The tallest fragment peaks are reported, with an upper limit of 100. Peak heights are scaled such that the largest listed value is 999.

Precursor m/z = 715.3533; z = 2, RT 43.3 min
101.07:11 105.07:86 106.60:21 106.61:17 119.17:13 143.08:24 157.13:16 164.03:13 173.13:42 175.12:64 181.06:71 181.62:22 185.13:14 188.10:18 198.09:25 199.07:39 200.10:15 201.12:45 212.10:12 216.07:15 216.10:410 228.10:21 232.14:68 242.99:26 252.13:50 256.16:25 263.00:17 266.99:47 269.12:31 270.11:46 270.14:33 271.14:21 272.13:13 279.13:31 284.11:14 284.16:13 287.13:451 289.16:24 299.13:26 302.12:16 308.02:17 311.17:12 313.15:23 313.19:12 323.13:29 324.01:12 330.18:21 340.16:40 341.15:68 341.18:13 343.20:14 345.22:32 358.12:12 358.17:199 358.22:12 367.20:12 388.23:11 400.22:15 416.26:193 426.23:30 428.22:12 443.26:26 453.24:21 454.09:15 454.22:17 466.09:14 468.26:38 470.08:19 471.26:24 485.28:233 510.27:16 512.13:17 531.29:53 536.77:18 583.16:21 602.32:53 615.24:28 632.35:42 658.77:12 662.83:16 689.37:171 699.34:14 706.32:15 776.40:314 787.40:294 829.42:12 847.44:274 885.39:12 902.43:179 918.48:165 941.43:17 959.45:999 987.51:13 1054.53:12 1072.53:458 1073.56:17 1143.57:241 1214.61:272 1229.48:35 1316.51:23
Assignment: SQAALGDANADAIGR - confident
Termini: one end was not made by the enzyme; Stretches of unproven order: S1-Q2, A8-N9
Peak labels:
101.07: Q immonium
143.08: internal-AA
157.13: internal-AL-CO
175.12: y1+
185.13: internal-AL
188.10: a2+
198.09: b2-H2O+
199.07: b2-NH3+
200.10: internal-QA
216.10: b2+
232.14: y2+
256.16: internal-AAL
269.12: b3-H2O+
270.11: b3-NH3+
271.14: internal-QAA
287.13: b3+
313.19: internal-AALG
330.18: a4+
340.16: b4-H2O+
341.15: b4-NH3+
345.22: y3+
358.17: b4+
416.26: y4+
443.26: a5+
453.24: b5-H2O+
454.22: b5-NH3+
471.26: b5+
510.27: b6-H2O+
531.29: y5+
536.77: y11++
602.32: y6+
662.83: y14-H2O++
699.34: y7-NH3+
787.40: y8+
902.43: y9+
941.43: y10-H2O+
959.45: y10+
1054.53: y11-H2O+
1072.53: y11+
1143.57: y12+
1214.61: y13+

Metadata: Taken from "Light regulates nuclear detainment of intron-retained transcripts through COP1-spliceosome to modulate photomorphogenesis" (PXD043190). Sampled organism(s): Arabidopsis thaliana. Conditions of this sample: genotype: DCS2 overexpression (YFP tag); treatment: immunoprecipitation bait DCS2 (YFP tag). Protein digestion was performed with trypsin. Measured on Orbitrap Fusion (HCD).